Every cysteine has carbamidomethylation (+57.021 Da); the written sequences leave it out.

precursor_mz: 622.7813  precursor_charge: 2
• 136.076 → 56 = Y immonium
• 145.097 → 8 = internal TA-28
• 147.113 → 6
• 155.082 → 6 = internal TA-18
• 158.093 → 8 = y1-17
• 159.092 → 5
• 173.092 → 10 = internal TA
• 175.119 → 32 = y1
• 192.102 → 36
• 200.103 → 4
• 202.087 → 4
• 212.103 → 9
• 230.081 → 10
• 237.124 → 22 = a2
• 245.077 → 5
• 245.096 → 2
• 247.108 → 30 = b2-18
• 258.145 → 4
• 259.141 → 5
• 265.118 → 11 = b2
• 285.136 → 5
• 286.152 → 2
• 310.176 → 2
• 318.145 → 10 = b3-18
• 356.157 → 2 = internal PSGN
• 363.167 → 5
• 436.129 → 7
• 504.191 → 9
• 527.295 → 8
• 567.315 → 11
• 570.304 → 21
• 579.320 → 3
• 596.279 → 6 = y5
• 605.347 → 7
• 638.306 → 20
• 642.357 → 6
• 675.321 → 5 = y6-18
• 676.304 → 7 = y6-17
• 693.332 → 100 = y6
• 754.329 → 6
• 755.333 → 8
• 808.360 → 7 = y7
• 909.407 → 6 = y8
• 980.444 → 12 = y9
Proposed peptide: YTATDPSGNYR
P(correct): 99%
PTMs: none
Formula: C53H77N15O20
Error: +0.9 ppm
Share of listed intensity explained: 62%
Bond coverage: 6 of 10
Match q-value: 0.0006
From protein: Sushi, von Willebrand factor type A, EGF and pentraxin domain-containing protein 1 (SVEP1, F6Z058)
Protein's organism: Equus caballus
Order not shown by the fragments: Y1-T2, S7-Y10

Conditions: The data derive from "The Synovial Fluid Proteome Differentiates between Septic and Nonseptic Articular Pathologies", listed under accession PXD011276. The sample derives from Equus caballus. Conditions of this sample: material: synovial fluid; health: osteoarthritis; extract: ProteoMiner low-abundance protein enrichment, on-bead tryptic digest. Digestion of the proteins employed trypsin. These spectra were measured on Q Exactive.